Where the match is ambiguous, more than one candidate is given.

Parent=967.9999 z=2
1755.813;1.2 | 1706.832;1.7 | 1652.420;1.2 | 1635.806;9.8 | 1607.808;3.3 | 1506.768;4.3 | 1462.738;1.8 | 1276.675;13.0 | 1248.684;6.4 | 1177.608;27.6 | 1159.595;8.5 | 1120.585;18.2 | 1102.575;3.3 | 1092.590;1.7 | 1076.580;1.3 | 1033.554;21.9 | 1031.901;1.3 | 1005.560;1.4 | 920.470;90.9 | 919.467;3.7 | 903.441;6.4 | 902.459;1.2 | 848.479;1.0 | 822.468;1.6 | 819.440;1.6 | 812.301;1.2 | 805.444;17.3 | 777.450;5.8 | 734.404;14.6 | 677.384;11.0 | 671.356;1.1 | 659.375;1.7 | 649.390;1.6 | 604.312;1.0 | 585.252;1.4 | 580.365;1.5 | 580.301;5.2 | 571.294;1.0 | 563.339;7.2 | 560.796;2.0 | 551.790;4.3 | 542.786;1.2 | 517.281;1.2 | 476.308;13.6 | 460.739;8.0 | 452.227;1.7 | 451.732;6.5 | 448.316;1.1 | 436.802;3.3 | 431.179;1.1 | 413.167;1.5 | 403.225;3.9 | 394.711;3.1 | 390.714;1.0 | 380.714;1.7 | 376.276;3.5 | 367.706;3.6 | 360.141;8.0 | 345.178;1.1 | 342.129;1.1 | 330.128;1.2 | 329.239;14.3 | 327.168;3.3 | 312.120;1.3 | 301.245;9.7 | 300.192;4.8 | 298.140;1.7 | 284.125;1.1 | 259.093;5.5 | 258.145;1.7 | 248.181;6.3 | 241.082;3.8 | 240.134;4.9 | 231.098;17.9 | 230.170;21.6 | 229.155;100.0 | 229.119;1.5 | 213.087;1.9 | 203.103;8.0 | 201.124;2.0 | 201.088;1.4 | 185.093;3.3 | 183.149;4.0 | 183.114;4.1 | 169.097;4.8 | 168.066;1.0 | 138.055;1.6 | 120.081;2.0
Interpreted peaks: 229.155: y2; 300.192: y3; 329.239: b1; 476.308: b2; 563.339: b3; 677.384: b4; 734.404: b5; 805.444: b6; 920.470: b7; 1033.554: b8; 1120.585: b9; 1177.608: b10; 1276.675: b11; 1506.768: b13; 1635.806: b14; 1706.832: b15; 659.375: b4-H2O; 903.441: b7-NH3; 1102.575: b9-H2O; 1159.595: b10-H2O; 301.245: a1; 448.316: a2; 649.390: a4; 777.450: a6; 1005.560: a8; 1092.590: a9; 1248.684: a11; 1607.808: a14; 169.097: AP internal; 183.114: LS-H2O internal; 201.088: EA internal; 201.124: LS internal; 203.103: TE-CO internal; 213.087: TE-H2O internal; 229.119: DL internal; 231.098: TE internal; 240.134: LSG-H2O internal; 241.082: EE-H2O internal; 258.145: LSG internal; 259.093: EE internal; 298.140: EAP internal; 312.120: EEA-H2O internal; 330.128: EEA internal; 342.129: TEE-H2O internal; 345.178: SGVT internal; 360.141: TEE internal; 431.179: TEEA internal; 120.081: imm. F; 230.170: intact tag
Leading candidate: [+229.1629]-VFSNGADLSGVTEEAPL
Confidence in the match: 99%
Mods: a TMT 6/10/11-plex tag on the N-terminus
Elemental formula: C82[13C]4H136N19[15N]O30
Monoisotopic mass: 1933.9836 Da
Error: +0.9 ppm
Organism: Homo sapiens
Measured neutral mass: 1933.985 Da
Peptide ends: one end was not made by the enzyme
Residues whose order the peaks leave open: T12-E13, P16-L17

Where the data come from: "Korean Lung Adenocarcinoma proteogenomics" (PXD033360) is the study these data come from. The biological source of the sample is Homo sapiens. Sample details: material: lung tissue; clinical group: never-smoker lung adenocarcinoma without EGFR or ALK alteration; extract: tryptic peptides, high-pH reversed-phase fraction, global proteome; fraction: 8. The proteins had been digested by trypsin. Fragmentation by HCD; spectra measured on Q Exactive.